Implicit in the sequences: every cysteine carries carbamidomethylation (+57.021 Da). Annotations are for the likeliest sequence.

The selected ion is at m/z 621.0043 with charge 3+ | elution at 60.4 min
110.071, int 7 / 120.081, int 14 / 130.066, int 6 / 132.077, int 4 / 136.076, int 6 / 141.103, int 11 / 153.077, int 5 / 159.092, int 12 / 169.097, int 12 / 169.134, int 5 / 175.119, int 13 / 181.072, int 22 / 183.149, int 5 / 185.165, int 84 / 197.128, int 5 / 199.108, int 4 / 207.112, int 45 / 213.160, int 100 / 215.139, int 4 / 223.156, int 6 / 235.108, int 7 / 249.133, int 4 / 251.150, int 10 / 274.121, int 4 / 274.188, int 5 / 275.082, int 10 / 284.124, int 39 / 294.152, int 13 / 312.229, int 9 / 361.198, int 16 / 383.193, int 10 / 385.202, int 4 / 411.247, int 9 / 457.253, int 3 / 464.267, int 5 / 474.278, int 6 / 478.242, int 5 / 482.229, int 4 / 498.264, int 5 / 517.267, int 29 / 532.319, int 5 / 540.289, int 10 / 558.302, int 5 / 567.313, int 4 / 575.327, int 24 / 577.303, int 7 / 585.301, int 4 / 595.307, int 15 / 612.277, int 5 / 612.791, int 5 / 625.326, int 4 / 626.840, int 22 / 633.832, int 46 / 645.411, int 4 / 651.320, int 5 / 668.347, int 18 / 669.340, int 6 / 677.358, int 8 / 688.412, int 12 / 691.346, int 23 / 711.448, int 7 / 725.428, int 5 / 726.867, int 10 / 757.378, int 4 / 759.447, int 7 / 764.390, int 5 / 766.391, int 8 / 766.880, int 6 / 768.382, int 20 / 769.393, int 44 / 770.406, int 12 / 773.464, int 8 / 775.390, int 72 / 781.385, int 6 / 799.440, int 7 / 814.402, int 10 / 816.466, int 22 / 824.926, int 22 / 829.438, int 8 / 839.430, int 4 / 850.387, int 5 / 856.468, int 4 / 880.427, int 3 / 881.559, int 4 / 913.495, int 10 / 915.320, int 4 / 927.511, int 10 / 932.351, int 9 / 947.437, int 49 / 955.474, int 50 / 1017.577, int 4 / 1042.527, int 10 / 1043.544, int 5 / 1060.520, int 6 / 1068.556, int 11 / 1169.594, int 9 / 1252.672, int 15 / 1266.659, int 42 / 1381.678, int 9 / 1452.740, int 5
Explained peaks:
175.119  y1 +R
274.188  y2 +V
411.247  y3 +H
540.289  y4 +E
668.347  y5 +Q
769.393  y6 +T
385.202  y6^2
955.474  y7 +W
478.242  y7^2
1068.556  y8 +L
1169.594  y9 +T
585.301  y9^2
1266.659  y10 +P
633.832  y10^2
1381.678  y11 +D
691.346  y11^2
726.867  y12^2 +A
775.390  y13^2 +P
517.267  y13^3
824.926  y14^2 +V
213.160  b2 +VI
312.229  b3 +V
651.320  y5-NH3
625.326  y10-NH3^2
766.391  y13-H2O^2
766.880  y13-NH3^2
185.165  a2
141.103  int. PA-CO
169.097  int. PA
169.134  int. VP-CO
197.128  int. VP
199.108  int. PT
215.139  int. TL
284.124  int. PAD
383.193  int. VPAD
595.307  int. PADPTL
110.071  imm H
159.092  imm W
Likeliest peptide: VIVPADPTLWTQEHVR
Confidence: near certain
Molecular formula: C85H133N23O24
Calculated mass: 1859.9894 Da
Error: +0.9 ppm
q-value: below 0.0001
Protein match: Friend leukemia integration 1 transcription factor (FLI1, Q01543)
Position in protein: 124-139
Observed mass: 1859.991 Da

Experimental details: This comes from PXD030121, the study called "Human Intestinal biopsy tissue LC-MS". Sample species: Homo sapiens. Proteins were subjected to digestion with trypsin. Instrument: Orbitrap Exploris 480; fragmentation: HCD.